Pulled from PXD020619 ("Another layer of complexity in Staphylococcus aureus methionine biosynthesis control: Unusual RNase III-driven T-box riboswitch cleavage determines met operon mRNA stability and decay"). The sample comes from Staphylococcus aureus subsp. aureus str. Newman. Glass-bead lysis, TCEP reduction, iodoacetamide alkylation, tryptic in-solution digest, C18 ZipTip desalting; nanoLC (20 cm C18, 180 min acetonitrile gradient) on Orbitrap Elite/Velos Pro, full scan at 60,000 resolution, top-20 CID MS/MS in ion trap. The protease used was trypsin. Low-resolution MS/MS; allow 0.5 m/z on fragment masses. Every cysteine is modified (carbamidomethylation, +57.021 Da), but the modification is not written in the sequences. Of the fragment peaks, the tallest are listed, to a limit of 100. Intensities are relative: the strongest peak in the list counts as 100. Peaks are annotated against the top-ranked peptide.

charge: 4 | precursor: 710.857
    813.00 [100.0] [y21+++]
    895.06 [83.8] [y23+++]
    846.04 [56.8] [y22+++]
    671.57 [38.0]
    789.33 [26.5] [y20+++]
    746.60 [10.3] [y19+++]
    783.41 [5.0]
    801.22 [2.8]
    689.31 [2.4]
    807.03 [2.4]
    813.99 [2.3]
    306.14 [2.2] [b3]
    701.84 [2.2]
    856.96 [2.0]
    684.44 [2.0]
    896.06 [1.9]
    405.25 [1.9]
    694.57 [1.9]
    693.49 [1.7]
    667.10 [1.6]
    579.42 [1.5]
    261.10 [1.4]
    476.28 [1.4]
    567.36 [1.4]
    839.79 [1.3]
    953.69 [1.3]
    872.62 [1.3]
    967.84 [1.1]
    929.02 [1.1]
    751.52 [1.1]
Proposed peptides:
1. SAFVAQLDSLESLSRDEIANDRFEK 90%
Modifications: none
Explained intensity: 78%
Cleavages seen: 5 of 24
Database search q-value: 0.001
Protein: Acetyl-coenzyme A carboxylase carboxyl transferase subunit alpha (accA, A6QHN4)
Observed mass: 2839.399 Da
Order taken from the database: S1-A2, L7-K25